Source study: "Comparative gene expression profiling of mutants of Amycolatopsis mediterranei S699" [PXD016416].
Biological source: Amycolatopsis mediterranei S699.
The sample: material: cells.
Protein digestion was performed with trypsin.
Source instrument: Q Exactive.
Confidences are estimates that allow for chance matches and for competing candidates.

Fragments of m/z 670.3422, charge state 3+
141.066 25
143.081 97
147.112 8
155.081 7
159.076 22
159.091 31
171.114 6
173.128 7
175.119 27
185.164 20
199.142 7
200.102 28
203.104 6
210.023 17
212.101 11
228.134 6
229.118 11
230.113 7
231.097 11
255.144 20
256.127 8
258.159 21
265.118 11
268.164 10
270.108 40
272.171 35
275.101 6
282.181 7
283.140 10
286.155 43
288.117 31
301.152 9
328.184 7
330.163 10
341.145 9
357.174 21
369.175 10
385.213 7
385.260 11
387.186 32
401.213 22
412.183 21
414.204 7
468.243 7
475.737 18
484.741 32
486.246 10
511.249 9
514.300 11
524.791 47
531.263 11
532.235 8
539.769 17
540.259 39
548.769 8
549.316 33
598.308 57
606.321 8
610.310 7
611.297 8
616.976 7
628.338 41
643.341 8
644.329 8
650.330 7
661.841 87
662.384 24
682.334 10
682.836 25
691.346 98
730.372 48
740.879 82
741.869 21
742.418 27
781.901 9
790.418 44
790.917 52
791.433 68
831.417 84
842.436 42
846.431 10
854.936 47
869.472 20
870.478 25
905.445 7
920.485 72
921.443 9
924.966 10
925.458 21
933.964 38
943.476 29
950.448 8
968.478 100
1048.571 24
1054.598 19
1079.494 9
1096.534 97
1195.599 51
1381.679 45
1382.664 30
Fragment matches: 141.07 internal-GT-H2O, 143.08 b2, 159.08 internal-GT, 159.09 W immonium, 175.12 y1, 199.14 internal-VV, 200.10 b3, 203.10 internal-TE-CO, 212.10 internal-AGT-H2O, 228.13 internal-VQ, 229.12 internal-EV, 230.11 internal-AGT, 231.10 internal-TE, 255.14 y2-NH3, 258.16 internal-VW-CO, 270.11 internal-GTE-H2O, 272.17 y2, 283.14 b4-H2O, 286.16 internal-VW, 288.12 internal-GTE, 301.15 b4, 328.18 internal-EVV, 330.16 internal-TEV, 357.17 y6-NH3 2+, 385.26 y3, 387.19 internal-GTEV, 412.18 b5-H2O, 475.74 y8-H2O 2+, 484.74 y8 2+, 511.25 b6-H2O, 514.30 y4, 539.77 y9-H2O 2+, 540.26 y9-NH3 2+, 548.77 y9 2+, 598.31 y10 2+, 610.31 b7-H2O, 628.34 b7, 643.34 y5, 682.33 y11-H2O 2+, 682.84 y11-NH3 2+, 691.35 y11 2+, 730.37 y6, 740.88 y12 2+, 781.90 y13-NH3 2+, 790.42 y13 2+, 790.92 y13 2+ isotope, 831.42 y7, 846.43 y14-NH3 2+, 854.94 y14 2+, 905.45 y15 2+, 924.97 y16-H2O 2+, 925.46 y16-NH3 2+, 933.96 y16 2+, 968.48 y8, 1079.49 y9-NH3, 1096.53 y9, 1195.60 y10, 1381.68 y11
Candidate peptides:
1) AAGTEVVWVQHTSEELPR	99%
Calculated mass: 2008.0014 Da | Precursor mass error: +1.7 ppm | Intensity explained: 68% | Bond coverage: 16 of 17 | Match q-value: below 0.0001 | Protein: Isochorismatase (RAM_26085, A0A9R0UAC5) | Location: 44-61 | Taxon: Amycolatopsis mediterranei | Measured neutral mass: 2008.005 Da | Stretches of unproven order: none